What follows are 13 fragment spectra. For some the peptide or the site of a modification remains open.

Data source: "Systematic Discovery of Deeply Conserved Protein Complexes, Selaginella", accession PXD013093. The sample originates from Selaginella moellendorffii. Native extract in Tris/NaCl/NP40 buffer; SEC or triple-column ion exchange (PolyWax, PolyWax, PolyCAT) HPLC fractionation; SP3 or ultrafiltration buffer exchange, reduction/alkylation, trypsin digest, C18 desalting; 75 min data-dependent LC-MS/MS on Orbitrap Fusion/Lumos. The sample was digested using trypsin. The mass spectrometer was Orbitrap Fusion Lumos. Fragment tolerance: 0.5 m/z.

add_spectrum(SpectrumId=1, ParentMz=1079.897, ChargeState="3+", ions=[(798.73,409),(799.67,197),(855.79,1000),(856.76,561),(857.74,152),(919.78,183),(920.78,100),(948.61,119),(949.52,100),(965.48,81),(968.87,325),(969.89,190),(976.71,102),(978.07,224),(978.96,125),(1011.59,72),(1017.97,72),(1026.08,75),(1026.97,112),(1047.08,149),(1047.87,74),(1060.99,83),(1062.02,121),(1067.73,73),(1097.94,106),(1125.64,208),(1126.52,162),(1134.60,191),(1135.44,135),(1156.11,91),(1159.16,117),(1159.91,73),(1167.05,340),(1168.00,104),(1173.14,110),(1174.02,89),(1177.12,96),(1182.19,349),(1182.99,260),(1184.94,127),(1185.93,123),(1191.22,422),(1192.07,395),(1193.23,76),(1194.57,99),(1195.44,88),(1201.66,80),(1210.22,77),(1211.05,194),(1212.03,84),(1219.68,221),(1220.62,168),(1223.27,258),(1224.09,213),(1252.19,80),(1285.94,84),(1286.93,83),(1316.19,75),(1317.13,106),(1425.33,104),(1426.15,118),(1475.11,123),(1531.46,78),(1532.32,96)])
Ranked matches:
  KGGTEFLSVGPMFLLDEQ[Deamidated]TSEIGPTNVVLR picked at isotope +2 0.85
  anything else 0.15
What each peak is: 798.73 -> y7+, 799.67 -> y7+ 13C, 855.79 -> y8+, 856.76 -> y8+ 13C, 919.78 -> b9+, 920.78 -> b9+ 13C, 968.87 -> y9+, 969.89 -> y9+ 13C, 976.71 -> b10+, 1017.97 -> b19-H2O++, 1026.97 -> b19++, 1097.94 -> y10+, 1184.94 -> y11+, 1191.22 -> b22++, 1252.19 -> y23++, 1285.94 -> y12+, 1286.93 -> y12+ 13C, 1475.11 -> b28++, 1531.46 -> b29++

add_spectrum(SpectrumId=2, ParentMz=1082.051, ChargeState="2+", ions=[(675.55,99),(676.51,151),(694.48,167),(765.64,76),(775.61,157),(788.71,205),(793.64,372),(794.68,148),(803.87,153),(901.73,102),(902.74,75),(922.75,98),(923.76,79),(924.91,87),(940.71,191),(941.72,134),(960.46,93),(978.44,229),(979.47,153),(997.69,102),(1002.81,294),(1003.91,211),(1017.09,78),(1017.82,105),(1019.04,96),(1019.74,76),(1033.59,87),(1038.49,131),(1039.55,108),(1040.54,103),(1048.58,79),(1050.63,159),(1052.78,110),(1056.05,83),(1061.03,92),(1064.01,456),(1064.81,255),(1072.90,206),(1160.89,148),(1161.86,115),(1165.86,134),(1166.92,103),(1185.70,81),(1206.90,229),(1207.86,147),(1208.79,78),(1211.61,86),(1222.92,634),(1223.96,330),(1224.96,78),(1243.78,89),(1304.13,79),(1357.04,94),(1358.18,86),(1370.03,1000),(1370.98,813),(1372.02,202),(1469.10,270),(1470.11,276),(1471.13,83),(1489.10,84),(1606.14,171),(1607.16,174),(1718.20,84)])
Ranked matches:
  ENALEHVFGYTILNDVTAR picked at isotope +1 0.99
What each peak is: 675.55 -> y6+, 676.51 -> b6-H2O+, 694.48 -> b6+, 765.64 -> a7+, 775.61 -> b7-H2O+, 788.71 -> y7+, 793.64 -> b7+, 794.68 -> b7+ 13C, 803.87 -> y14++, 901.73 -> y8+, 902.74 -> y8+ 13C, 922.75 -> b8-H2O+, 924.91 -> y16++, 940.71 -> b8+, 941.72 -> b8+ 13C, 960.46 -> y17++, 997.69 -> b9+, 1002.81 -> y9+, 1003.91 -> y9+ 13C, 1017.09 -> y18++, 1072.90 -> p-H2O++, 1160.89 -> b10+, 1161.86 -> b10+ 13C, 1165.86 -> y10+, 1166.92 -> y10+ 13C, 1222.92 -> y11+, 1223.96 -> y11+ 13C, 1243.78 -> b11-H2O+, 1370.03 -> y12+, 1370.98 -> y12+ 13C, 1469.10 -> y13+, 1606.14 -> y14+, 1607.16 -> y14+ 13C

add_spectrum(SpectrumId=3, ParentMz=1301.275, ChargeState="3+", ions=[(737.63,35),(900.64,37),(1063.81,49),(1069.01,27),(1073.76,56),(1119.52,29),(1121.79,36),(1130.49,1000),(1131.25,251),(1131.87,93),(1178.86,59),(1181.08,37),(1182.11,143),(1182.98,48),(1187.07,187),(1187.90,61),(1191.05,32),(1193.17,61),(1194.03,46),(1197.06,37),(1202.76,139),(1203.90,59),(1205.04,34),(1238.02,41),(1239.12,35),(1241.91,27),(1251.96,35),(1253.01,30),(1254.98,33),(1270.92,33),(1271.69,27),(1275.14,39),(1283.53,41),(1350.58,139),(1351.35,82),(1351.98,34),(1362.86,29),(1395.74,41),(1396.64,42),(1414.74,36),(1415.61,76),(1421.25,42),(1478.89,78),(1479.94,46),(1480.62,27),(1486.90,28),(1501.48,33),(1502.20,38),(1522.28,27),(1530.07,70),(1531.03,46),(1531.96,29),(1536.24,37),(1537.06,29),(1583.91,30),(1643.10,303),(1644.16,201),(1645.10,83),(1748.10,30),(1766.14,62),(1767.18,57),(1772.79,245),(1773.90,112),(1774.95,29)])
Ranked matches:
  DKEVMDILEEPTELPPWISEEELDYYAQEFSR picked at isotope +1 0.85
  anything else 0.15
From protein: soluble epoxide hydrolase (SELMODRAFT_181715, D8SQ23) | Species: Selaginella moellendorffii
What each peak is: 737.63 -> y6+, 900.64 -> y7+, 1063.81 -> y8+, 1069.01 -> b18++, 1073.76 -> b9+, 1130.49 -> y18++, 1178.86 -> y9+, 1202.76 -> b10+, 1203.90 -> b10+ 13C, 1350.58 -> y22++, 1501.48 -> b25++, 1530.07 -> b13+, 1531.03 -> b13+ 13C, 1643.10 -> b14+, 1644.16 -> b14+ 13C, 1748.10 -> y14-H2O+, 1766.14 -> y14+, 1767.18 -> y14+ 13C

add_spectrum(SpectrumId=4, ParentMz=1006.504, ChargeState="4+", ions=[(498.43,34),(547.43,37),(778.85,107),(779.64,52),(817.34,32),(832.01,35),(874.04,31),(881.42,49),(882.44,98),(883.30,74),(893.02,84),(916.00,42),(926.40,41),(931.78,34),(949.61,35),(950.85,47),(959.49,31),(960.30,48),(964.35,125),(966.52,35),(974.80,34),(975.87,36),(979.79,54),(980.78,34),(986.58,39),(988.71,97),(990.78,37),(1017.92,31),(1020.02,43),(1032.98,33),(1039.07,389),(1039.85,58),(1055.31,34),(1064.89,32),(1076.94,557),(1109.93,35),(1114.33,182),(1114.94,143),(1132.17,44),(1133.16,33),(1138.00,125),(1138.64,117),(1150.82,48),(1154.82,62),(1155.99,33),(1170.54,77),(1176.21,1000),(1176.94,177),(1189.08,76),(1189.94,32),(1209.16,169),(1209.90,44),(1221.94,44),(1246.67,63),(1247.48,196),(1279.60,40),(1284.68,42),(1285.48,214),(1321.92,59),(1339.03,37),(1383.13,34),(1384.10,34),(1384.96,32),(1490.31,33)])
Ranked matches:
  AVNNVNAIIGPALVGKDPTDQTGIDNFM[Oxidation]VHELDGTQNK picked at isotope +1 0.25
  AVNNVNAIIGPALVGKDPTDQTGIDN[Deamidated]FM[Oxidation]VHELDGTQNK 0.25
  AVNNVNAIIGPALVGKDPTDQ[Deamidated]TGIDNFM[Oxidation]VHELDGTQNK 0.20
  AVNNVNAIIGPALVGKDPTDQTGIDNFM[Oxidation]VHELDGTQN[Deamidated]K 0.10
  anything else 0.20
What each peak is, taking the likeliest candidate: 498.43 -> b5+, 547.43 -> y5+, 893.02 -> y24+++, 949.61 -> b10-NH3+, 966.52 -> b10+, 1114.33 -> y31+++ or b23-H2O++, 1138.00 -> y32+++, 1247.48 -> b13+

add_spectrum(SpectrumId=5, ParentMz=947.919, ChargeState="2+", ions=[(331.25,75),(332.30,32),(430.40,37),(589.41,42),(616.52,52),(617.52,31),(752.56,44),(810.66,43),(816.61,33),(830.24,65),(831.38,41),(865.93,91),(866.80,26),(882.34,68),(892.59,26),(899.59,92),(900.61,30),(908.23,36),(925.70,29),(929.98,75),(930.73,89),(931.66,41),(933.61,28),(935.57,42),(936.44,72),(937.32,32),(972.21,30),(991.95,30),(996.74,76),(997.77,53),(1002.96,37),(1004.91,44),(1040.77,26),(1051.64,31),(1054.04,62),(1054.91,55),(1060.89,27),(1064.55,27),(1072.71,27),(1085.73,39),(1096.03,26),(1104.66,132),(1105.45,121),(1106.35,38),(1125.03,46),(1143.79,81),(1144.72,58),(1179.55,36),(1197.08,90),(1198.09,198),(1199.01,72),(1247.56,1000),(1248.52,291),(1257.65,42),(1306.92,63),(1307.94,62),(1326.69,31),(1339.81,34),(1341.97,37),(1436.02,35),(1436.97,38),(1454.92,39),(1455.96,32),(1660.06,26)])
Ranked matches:
  NDMVEYFGEQLQGFAF 0.70
  anything else 0.30
What each peak is: 589.41 -> b5+, 752.56 -> b6+, 810.66 -> y7+, 899.59 -> b7+, 900.61 -> b7+ 13C, 996.74 -> y9+, 997.77 -> y9+ 13C, 1085.73 -> b9+, 1143.79 -> y10+, 1144.72 -> y10+ 13C, 1306.92 -> y11+, 1307.94 -> y11+ 13C, 1326.69 -> b11+, 1436.02 -> y12+, 1454.92 -> b12+, 1455.96 -> b12+ 13C

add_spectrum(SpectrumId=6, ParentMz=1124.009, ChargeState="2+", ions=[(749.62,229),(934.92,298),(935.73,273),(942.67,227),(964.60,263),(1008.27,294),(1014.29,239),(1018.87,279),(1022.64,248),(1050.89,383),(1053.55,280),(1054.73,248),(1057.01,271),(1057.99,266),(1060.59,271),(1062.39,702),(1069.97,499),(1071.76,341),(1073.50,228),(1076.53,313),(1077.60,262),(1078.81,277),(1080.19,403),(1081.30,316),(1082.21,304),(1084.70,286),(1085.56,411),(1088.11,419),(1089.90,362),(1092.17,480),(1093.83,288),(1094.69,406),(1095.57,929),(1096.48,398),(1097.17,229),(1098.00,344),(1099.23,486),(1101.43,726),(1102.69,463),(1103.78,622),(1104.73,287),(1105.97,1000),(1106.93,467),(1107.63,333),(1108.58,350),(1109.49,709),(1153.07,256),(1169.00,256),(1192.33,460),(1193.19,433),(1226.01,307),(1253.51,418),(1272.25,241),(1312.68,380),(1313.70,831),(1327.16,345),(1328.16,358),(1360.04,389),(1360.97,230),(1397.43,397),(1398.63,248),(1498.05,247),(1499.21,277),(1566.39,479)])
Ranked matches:
  DSMLM[Oxidation]VTDLDSTNGTFVNNR picked at isotope +1 0.25
  DSM[Oxidation]LMVTDLDSTNGTFVNNR picked at isotope +1 0.20
  anything else 0.55
Same sequence; the site is what is uncertain.
What each peak is, taking the likeliest candidate: 1109.49 -> y10+

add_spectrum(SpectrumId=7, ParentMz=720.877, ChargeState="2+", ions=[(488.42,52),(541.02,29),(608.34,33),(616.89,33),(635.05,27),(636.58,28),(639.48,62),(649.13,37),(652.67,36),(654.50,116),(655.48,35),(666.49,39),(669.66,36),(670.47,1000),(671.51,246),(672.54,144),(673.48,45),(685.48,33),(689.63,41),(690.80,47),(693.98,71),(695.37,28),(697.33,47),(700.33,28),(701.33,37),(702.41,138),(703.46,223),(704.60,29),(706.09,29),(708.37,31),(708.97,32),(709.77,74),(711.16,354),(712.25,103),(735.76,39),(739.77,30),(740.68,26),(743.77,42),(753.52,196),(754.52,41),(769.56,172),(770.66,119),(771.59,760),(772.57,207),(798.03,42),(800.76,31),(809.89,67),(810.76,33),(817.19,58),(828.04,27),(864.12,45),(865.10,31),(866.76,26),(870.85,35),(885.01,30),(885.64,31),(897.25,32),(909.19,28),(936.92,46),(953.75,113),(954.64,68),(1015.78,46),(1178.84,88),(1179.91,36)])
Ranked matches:
  SSLAEALVPFYPF 0.50
  anything else 0.50
What each peak is: 488.42 -> b5+, 654.50 -> b7-H2O+, 655.48 -> b7-H2O+ 13C, 670.47 -> y5+, 671.51 -> y5+ 13C, 672.54 -> b7+, 673.48 -> b7+ 13C, 753.52 -> b8-H2O+, 754.52 -> b8-H2O+ 13C, 769.56 -> y6+, 771.59 -> b8+, 772.57 -> b8+ 13C, 953.75 -> y8+, 954.64 -> y8+ 13C, 1015.78 -> b10+, 1178.84 -> b11+, 1179.91 -> b11+ 13C

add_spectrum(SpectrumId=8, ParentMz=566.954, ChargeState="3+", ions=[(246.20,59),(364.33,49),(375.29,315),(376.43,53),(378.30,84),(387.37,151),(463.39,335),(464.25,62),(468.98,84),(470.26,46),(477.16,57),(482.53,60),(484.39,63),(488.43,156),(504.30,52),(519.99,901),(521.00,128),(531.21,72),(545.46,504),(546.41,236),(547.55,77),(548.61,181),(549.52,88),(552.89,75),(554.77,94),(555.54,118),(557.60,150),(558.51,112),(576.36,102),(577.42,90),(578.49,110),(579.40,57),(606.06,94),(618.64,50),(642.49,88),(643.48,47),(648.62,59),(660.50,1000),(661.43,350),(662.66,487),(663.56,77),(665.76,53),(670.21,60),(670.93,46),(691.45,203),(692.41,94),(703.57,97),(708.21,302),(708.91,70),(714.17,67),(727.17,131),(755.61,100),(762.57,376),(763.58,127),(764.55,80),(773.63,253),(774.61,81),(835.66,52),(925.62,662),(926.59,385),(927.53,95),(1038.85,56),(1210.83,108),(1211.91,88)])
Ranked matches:
  YEAVIDAYLDGLEAR picked at isotope +1 0.99
What each peak is: 246.20 -> y2+, 364.33 -> b3+, 375.29 -> y3+, 376.43 -> y3+ 13C, 387.37 -> y7++, 463.39 -> b4+ or b8++, 468.98 -> y8++, 488.43 -> y4+, 504.30 -> y9++, 519.99 -> b9++, 545.46 -> y5+, 546.41 -> y5+ 13C, 552.89 -> y10-H2O++, 576.36 -> b5+, 606.06 -> b11++, 618.64 -> y11++, 642.49 -> y6-H2O+, 660.50 -> y6+, 661.43 -> y6+ 13C, 662.66 -> b12++, 691.45 -> b6+, 692.41 -> b6+ 13C, 703.57 -> y13++, 727.17 -> b13++, 755.61 -> y7-H2O+, 762.57 -> b7+ or b14++, 773.63 -> y7+, 774.61 -> y7+ 13C, 925.62 -> b8+, 926.59 -> b8+ 13C, 1210.83 -> b11+, 1211.91 -> b11+ 13C

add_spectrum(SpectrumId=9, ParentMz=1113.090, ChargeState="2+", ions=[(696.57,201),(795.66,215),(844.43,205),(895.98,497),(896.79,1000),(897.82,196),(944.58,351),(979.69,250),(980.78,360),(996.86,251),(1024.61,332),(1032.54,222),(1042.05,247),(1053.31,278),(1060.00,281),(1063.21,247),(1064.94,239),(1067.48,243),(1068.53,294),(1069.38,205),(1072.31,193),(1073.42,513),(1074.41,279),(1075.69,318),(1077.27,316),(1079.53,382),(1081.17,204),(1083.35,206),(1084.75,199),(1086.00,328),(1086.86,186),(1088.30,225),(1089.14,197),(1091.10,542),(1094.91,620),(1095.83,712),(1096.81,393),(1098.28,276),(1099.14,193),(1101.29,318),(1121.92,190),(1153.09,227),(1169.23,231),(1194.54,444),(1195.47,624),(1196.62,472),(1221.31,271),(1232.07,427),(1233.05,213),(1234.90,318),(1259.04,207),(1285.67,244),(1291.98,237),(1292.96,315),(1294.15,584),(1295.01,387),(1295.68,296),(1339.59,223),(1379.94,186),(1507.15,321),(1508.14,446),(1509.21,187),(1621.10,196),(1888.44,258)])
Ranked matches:
  EHAPVALGASGIQVVVAESYAR picked at isotope +1 0.60
  EHAPVALGASGIQ[Deamidated]VVVAESYAR 0.05
  anything else 0.35
A deamidated peptide is hard to tell from a heavier isotope of the unmodified one.
What each peak is, taking the likeliest candidate: 696.57 -> y6+, 795.66 -> y7+, 895.98 -> y18++, 1121.92 -> y10+, 1232.07 -> b13+, 1233.05 -> b13+ 13C, 1234.90 -> y11+, 1291.98 -> y12+, 1507.15 -> y15+

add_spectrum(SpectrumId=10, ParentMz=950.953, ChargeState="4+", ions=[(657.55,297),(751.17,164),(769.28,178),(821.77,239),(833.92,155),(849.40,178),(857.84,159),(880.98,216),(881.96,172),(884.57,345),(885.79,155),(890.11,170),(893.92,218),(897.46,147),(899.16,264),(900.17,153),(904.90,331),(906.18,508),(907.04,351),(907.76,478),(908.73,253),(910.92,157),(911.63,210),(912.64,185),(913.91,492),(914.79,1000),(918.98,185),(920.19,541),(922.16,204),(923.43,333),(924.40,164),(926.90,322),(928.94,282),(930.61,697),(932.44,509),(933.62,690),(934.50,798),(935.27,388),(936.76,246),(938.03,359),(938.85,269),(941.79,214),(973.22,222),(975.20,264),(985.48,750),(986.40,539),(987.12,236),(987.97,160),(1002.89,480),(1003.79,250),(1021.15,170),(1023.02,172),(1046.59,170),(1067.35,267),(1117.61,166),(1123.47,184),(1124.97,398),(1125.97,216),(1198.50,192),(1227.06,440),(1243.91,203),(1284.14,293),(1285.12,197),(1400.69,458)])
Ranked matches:
  YNRPPIYVTENGM[Oxidation]DEENNSTLTLDEQLDDLKR picked at isotope +2 0.45
  YNRPPIYVTENGM[Oxidation]DEEN[Deamidated]NSTLTLDEQLDDLKR picked at isotope +1 0.25
  YNRPPIYVTEN[Deamidated]GM[Oxidation]DEENNSTLTLDEQLDDLKR picked at isotope +1 0.05
  YNRPPIYVTENGM[Oxidation]DEENN[Deamidated]STLTLDEQLDDLKR picked at isotope +1 0.05
  anything else 0.20
A deamidated peptide is hard to tell from a heavier isotope of the unmodified one.
What each peak is, taking the likeliest candidate: 833.92 -> b14++, 880.98 -> y15++, 938.03 -> y16++, 985.48 -> b8-H2O+, 986.40 -> b8-H2O+ 13C, 1002.89 -> y17++, 1067.35 -> y18++, 1124.97 -> y19++, 1198.50 -> y20++

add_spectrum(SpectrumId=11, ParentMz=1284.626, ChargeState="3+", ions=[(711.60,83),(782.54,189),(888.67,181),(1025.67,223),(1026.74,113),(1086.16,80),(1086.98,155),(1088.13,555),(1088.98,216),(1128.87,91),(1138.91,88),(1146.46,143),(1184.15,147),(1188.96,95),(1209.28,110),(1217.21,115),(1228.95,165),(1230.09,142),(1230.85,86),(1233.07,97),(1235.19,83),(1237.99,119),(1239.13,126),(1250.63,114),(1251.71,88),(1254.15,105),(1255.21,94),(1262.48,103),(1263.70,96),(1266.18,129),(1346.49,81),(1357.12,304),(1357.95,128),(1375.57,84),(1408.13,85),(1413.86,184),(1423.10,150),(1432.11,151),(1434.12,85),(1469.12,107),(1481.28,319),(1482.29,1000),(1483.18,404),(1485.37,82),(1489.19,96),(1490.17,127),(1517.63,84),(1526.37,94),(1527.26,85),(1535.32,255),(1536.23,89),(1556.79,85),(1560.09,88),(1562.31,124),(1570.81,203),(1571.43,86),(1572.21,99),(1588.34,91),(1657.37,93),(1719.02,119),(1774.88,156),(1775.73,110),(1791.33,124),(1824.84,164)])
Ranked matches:
  AAQPDDIAPSYVFLASEDAAFFTGQ[Deamidated]VLHPNGGM[Oxidation]IVNA picked at isotope +1 0.80
  AAQPDDIAPSYVFLASEDAAFFTGQVLHPN[Deamidated]GGM[Oxidation]IVNA picked at isotope +1 0.10
  anything else 0.10
What each peak is, taking the likeliest candidate: 711.60 -> b7+, 782.54 -> b8+, 888.67 -> y9+, 1025.67 -> y10+, 1026.74 -> y10+ 13C, 1138.91 -> y11+, 1228.95 -> b12+, 1230.09 -> b12+ 13C, 1237.99 -> y12+, 1357.12 -> b26++, 1413.86 -> b27++, 1482.29 -> b28++, 1535.32 -> y29++, 1560.09 -> b15+, 1570.81 -> y30++, 1774.88 -> b34++, 1791.33 -> y34++, 1824.84 -> b35++

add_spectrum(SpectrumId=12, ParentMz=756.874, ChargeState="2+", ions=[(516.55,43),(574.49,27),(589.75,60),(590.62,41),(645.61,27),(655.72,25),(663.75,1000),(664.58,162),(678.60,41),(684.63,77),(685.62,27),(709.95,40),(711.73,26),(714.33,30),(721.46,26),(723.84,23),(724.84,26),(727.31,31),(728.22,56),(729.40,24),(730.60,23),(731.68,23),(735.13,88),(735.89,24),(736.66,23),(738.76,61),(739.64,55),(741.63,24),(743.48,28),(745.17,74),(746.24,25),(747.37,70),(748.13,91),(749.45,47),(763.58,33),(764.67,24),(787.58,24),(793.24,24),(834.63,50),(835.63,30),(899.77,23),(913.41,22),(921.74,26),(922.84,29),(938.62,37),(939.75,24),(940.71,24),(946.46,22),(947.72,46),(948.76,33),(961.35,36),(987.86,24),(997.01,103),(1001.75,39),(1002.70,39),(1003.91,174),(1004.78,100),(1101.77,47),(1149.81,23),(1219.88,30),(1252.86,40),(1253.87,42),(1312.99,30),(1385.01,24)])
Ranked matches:
  GEPQVNELAYYTK picked at isotope +1 0.85
  anything else 0.15
What each peak is: 574.49 -> y4+, 663.75 -> y11++

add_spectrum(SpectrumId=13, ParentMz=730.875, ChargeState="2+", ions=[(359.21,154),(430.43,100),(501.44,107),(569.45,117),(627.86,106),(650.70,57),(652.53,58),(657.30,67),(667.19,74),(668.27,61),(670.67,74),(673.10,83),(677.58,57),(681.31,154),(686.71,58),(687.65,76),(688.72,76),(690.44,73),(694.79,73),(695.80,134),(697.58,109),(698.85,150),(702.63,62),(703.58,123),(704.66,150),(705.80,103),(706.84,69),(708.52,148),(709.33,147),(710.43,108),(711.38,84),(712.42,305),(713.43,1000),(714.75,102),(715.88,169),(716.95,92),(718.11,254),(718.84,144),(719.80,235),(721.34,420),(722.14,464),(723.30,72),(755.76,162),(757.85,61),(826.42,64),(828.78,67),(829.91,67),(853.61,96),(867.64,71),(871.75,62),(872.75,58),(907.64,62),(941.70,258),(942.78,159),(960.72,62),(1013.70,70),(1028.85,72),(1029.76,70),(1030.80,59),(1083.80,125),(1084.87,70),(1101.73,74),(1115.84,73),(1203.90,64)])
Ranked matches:
  ASVSSSPTEIAAPSR picked at isotope +1 0.99
What each peak is: 359.21 -> y3+, 430.43 -> y4+, 501.44 -> y5+, 721.34 -> p-H2O++, 826.42 -> y8-H2O+, 941.70 -> y9+, 942.78 -> y9+ 13C, 1028.85 -> y10+, 1083.80 -> b12-H2O+, 1084.87 -> b12-H2O+ 13C, 1101.73 -> b12+, 1115.84 -> y11+